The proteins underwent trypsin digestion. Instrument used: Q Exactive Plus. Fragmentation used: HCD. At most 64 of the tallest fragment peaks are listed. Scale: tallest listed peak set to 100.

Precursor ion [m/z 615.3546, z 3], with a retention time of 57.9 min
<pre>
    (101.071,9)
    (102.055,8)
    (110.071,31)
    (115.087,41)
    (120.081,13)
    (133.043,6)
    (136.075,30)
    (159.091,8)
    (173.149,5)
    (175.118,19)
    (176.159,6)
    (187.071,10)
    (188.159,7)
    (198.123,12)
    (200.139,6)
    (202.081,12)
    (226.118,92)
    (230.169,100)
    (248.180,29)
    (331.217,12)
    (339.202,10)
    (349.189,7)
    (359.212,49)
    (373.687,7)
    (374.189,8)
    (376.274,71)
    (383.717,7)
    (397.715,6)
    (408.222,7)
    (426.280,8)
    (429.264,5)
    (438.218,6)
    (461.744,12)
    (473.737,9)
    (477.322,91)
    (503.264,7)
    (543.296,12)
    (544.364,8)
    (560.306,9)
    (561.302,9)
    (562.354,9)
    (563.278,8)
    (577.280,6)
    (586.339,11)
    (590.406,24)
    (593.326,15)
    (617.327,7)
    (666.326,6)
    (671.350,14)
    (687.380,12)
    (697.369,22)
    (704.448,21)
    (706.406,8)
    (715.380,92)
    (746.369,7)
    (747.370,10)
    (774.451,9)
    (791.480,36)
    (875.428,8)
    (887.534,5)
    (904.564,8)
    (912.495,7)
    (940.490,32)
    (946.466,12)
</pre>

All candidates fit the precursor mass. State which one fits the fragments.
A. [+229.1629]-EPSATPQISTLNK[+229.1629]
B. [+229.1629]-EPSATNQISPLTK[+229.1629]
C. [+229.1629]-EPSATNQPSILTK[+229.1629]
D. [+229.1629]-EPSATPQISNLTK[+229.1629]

D, i.e. [+229.1629]-EPSATPQISNLTK[+229.1629].

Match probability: 0.99
What each peak is: imm. Q = 101.071, imm. E = 102.055, PQ-CO internal = 198.123, SN internal = 202.081, PQ internal = 226.118, tag ion = 230.169, a1+ = 331.217, PQI internal = 339.202, b1+ = 359.212, y1+ = 376.274, y2+ = 477.322, b3+ = 543.296, y3+ = 590.406, b5-H2O+ = 697.369, y4+ = 704.448, b5+ = 715.380, y5-NH3+ = 774.451, y5+ = 791.480, y6-NH3+ = 887.534, y6+ = 904.564, a7+ = 912.495, b7+ = 940.490